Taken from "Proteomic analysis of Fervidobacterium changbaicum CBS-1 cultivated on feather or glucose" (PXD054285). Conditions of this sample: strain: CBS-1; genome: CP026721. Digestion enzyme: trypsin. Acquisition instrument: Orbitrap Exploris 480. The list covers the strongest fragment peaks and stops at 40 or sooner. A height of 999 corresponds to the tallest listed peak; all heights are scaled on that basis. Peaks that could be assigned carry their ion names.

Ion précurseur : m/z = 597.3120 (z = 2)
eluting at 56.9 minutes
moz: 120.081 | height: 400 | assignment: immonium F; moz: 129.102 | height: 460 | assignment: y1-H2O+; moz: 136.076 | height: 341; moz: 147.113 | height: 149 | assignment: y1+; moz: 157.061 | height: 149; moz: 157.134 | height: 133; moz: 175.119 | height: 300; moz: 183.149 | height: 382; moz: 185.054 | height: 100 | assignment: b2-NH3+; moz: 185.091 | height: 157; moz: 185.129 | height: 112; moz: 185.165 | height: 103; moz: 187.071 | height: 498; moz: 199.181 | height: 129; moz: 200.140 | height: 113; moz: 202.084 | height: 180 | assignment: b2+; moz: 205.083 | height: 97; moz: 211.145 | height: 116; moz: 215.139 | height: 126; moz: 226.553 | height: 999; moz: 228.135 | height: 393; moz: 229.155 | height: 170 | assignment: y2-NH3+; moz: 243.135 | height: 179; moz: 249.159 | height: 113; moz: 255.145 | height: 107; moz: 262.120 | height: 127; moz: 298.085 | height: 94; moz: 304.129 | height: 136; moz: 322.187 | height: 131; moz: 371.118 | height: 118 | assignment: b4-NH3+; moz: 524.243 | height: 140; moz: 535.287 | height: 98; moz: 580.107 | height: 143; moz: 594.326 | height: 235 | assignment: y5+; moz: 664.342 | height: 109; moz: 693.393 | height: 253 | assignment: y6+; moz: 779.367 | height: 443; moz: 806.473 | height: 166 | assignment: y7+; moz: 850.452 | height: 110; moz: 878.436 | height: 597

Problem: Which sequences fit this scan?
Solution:
- SNGELVSFNVK | 99%

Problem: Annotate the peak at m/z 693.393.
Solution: The ion y6+ gives the peak at m/z 693.393; it corresponds to the last 6 residues (VSFNVK), charge 1+.

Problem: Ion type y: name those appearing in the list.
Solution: y1, y5, y6 and y7.

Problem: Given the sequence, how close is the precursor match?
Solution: m/z (calc) = 597.3117; error = +0.5 ppm.

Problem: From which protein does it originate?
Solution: Methyl-accepting chemotaxis protein (CBS1_08995, A0ABX5QU92), residues 422 to 432.